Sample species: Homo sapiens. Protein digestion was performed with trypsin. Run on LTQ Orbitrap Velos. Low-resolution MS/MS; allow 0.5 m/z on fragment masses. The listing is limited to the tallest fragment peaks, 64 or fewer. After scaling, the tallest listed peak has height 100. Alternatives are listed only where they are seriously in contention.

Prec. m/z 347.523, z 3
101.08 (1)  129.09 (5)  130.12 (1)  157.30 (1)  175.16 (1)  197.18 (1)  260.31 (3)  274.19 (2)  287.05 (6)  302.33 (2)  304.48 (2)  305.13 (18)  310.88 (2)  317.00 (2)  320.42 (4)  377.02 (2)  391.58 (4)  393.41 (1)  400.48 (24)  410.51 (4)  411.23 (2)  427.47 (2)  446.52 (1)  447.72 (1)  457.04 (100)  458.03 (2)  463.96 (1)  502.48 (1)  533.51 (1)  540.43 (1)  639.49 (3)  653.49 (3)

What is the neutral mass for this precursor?
1039.547 Da [(m/z − 1.00728) × 3].

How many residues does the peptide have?
It contains 9 residues.

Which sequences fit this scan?
GALC(+57.02)HLELK
P(correct): 99%
Other candidates: none

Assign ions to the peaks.
260.31: y2, 305.13: y7^3+, 320.42: y5^2+, 400.48: y6^2+, 457.04: y7^2+, 639.49: y5

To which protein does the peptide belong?
Tetratricopeptide repeat protein 4 (TTC4, O95801), residues 157 to 165.